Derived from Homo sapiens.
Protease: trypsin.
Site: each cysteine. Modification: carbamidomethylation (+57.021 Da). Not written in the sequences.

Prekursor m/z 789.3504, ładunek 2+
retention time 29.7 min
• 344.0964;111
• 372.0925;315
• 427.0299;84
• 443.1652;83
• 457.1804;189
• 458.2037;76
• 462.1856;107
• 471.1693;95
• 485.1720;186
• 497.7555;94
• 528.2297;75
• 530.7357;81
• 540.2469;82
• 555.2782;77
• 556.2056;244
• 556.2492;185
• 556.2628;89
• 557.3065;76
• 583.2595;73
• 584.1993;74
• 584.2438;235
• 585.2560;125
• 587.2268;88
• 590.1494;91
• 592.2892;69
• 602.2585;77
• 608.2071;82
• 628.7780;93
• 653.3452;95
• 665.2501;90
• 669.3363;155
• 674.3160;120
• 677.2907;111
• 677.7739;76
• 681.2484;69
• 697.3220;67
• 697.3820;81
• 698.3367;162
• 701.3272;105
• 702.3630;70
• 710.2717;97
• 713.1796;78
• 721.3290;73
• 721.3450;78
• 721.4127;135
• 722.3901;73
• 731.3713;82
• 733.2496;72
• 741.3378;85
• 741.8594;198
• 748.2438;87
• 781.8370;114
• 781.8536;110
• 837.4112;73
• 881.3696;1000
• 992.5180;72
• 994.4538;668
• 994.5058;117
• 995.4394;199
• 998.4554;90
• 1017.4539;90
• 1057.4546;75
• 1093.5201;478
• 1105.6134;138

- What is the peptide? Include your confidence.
  Y(ph)GALVICETSEQK [almost certain]

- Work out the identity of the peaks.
  y7 (881.37), y8 (994.45), y9 (1093.52), b3 (372.09), b5 (584.24), a4 (457.18), b4 (485.17), a5 (556.25), a6 (669.34), a3 (344.10), y6 (721.33), y5 (592.29), b6 (697.32)